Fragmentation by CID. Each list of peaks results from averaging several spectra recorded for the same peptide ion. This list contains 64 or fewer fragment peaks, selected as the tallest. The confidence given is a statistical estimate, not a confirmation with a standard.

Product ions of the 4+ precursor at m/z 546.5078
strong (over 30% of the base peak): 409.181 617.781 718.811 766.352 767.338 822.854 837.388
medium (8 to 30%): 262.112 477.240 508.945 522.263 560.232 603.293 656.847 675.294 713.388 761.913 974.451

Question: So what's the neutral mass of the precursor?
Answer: The calculation (m/z − 1.00728) × 4 returns 2182.002 Da.

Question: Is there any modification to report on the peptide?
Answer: None.

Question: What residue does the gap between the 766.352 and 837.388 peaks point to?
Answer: The gap is 71.036, which matches alanine (A), residue mass 71.037.

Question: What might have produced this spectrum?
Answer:
#1 FNFLQPSDPYHAYYQHR (prob. 99%)

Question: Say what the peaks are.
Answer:
- b2, 262.112
- b3, 409.181
- b4, 522.263
- internal PSDPY, 560.232
- y4, 603.293
- y9++, 617.781
- y10++, 675.294
- y11++, 718.811
- y5, 766.352
- y12++, 767.338
- y13-NH3++, 822.854
- y6, 837.388
- y7, 974.451

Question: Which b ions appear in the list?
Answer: b2, b3 and b4.